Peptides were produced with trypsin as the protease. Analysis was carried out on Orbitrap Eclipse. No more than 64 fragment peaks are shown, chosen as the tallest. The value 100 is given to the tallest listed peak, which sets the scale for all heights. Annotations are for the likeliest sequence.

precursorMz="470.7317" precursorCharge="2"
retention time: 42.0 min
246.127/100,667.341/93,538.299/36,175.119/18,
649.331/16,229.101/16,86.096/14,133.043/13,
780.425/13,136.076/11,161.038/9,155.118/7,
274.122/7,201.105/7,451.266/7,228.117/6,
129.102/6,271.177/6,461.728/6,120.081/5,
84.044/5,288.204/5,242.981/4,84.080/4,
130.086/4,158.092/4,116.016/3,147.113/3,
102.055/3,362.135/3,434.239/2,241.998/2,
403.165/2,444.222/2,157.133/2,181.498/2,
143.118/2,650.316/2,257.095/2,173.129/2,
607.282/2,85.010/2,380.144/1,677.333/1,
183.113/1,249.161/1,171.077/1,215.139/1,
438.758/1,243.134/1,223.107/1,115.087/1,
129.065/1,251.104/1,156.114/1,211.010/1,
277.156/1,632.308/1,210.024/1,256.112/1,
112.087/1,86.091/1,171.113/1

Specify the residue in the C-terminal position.
R, arginine.

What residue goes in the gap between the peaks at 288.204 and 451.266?
The peaks are 163.062 apart, matching tyrosine (Y) with residue mass 163.063.

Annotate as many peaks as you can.
84.044 is imm E-H2O, 86.096 is imm L/I, 102.055 is imm E, 112.087 is imm R-NH3, 133.043 is a1+, 136.076 is imm Y, 158.092 is y1-NH3+, 175.119 is y1+, 215.139 is internal IE-CO, 223.107 is internal SY-CO, 243.134 is internal IE, 246.127 is a2+, 249.161 is internal YL-CO, 251.104 is internal SY, 256.112 is b2-H2O+, 271.177 is y2-NH3+, 274.122 is b2+, 277.156 is internal YL, 288.204 is y2+, 362.135 is internal ESY-H2O, 380.144 is internal ESY, 403.165 is b3+, 434.239 is y3-NH3+, 451.266 is y3+, 461.728 is precursor-H2O++, 538.299 is y4+, 649.331 is y5-H2O+, 650.316 is y5-NH3+, 667.341 is y5+, 780.425 is y6+

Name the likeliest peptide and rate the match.
  C[+57.0215]IESYLR: 0.99

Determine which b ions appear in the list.
b2 and b3.